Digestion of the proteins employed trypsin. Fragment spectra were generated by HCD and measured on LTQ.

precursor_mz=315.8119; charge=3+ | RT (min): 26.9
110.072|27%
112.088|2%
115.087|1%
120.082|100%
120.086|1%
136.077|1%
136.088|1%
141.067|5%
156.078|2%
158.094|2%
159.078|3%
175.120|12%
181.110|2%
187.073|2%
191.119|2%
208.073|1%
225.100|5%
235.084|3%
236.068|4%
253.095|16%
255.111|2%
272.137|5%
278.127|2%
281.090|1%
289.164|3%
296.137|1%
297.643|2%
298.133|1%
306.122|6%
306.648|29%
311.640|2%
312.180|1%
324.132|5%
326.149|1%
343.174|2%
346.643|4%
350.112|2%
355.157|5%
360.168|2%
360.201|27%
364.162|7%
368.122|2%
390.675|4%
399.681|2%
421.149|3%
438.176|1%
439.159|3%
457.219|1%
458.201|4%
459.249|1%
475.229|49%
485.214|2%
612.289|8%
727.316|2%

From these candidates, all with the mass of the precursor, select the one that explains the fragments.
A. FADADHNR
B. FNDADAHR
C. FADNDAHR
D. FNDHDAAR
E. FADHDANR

E, sequence FADHDANR. For the b and y ions, the match counts are 7 for A, 3 for B, 7 for C, 2 for D and 9 for E.

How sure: 99%
Identified fragments: 175.120 y1; 289.164 y2; 360.201 y3; 475.229 y4; 612.289 y5; 306.648 y5^2+; 727.316 y6; 364.162 y6^2+; 399.681 y7^2+; 158.094 y1-17; 272.137 y2-17; 343.174 y3-17; 457.219 y4-18; 458.201 y4-17; 297.643 y5-18^2+; 298.133 y5-17^2+; 355.157 y6-18^2+; 390.675 y7-18^2+; 191.119 a2; 159.078 internal AD-28; 187.073 internal AD; 225.100 internal DH-28; 253.095 internal DH; 324.132 internal ADH; 368.122 internal DHD; 438.176 internal HDAN; 439.159 internal ADHD; 110.072 imm. H; 112.088 imm. R-17; 120.082 imm. F